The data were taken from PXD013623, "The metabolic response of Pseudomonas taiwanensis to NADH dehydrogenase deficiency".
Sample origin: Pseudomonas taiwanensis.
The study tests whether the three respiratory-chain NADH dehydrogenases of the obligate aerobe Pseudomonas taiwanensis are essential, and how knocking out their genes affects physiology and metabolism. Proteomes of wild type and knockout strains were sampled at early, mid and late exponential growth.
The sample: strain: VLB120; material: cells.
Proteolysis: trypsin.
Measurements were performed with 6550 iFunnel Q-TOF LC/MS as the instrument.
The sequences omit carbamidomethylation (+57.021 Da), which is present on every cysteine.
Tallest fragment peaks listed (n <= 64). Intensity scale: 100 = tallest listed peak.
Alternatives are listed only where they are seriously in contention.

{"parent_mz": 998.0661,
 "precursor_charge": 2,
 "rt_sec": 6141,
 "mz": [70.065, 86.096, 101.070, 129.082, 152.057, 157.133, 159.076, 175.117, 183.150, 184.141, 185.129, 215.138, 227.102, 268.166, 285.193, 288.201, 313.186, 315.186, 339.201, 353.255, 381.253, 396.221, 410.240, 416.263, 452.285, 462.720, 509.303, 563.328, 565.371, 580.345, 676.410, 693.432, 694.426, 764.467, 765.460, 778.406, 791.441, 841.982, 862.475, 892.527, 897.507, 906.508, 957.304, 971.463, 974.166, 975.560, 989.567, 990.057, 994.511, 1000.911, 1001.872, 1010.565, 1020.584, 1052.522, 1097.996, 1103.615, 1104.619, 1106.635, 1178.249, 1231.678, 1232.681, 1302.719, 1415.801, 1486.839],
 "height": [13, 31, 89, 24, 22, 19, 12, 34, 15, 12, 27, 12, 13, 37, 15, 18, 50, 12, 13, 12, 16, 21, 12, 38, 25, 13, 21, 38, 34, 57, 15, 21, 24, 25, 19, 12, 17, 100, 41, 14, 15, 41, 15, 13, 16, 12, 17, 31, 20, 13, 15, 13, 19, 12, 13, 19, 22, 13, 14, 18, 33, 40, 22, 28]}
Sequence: IAQPVALAQQIADLFQLR (0.99)
Molecular formula: C91H151N25O25
Precursor error: -6.8 ppm
Matched intensity: 65%
Backbone bonds with an ion: 16 of 17
Neutral mass: 1994.118 Da
Order not fixed by the main ion series: I1-A2
Fragment matches: y_1 175.117, y_2 288.201, y_3 416.263, y_4 563.328, y_5 676.410, y_6 791.441, y_7 862.475, y_8 975.560, y_9 1103.615, y_10 1231.678, y_11 1302.719, y_12 1415.801, y_13 1486.839, y_15++ 841.982, b_2 185.129, b_3 313.186, b_4 410.240, b_5 509.303, b_6 580.345, b_7 693.432, b_8 764.467, b_9 892.527, b_10 1020.584, y_16-NH3++ 897.507, a_2 157.133, a_3 285.193, precursor-NH3++ 989.567, int(PVA) 268.166, int(AQPV) 396.221, int(PVALA) 452.285, Imm-P 70.065, Imm-L/I 86.096, Imm-Q 101.070, y_9 iso1 1104.619